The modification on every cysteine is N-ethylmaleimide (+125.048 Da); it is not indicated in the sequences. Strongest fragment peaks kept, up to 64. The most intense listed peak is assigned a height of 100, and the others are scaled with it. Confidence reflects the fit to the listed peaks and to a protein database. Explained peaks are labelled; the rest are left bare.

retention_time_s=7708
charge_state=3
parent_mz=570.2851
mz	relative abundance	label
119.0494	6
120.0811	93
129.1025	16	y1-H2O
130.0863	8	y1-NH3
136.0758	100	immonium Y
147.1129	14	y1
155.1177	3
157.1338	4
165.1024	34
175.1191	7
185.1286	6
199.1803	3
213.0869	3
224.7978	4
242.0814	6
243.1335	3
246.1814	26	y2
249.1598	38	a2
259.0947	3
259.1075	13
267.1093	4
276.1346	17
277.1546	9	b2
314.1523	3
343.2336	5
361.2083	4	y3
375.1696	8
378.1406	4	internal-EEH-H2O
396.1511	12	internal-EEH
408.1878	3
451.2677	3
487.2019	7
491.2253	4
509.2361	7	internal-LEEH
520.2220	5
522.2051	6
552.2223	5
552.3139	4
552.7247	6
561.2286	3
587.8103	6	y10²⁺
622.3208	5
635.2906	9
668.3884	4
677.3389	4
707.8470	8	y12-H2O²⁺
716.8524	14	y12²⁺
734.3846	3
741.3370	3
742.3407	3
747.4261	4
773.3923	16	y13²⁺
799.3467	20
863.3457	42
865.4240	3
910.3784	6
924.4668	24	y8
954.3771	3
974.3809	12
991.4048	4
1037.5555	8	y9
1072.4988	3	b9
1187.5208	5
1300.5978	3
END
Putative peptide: YLEEHIGETYLDVK (0.99)
Elemental formula: C78H117N17O26 | Calculated monoisotopic mass: 1707.8356 Da | Precursor mass error: -1.2 ppm | Explained intensity: 44% | Bonds covered: 9 of 13 | From protein: Smallminded, isoform A (smid, Q9VS62) | Protein positions: 20-33 | Taxon: Drosophila melanogaster | Observed mass: 1707.833 Da

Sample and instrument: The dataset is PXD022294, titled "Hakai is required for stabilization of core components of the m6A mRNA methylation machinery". The sample analysed here came from Drosophila melanogaster. Experimental condition: strain: S2R+; material: cells; genotype: control knockdown (lacZ dsRNA). Digestion of the proteins employed trypsin. Run on Q Exactive Plus, fragmented with HCD.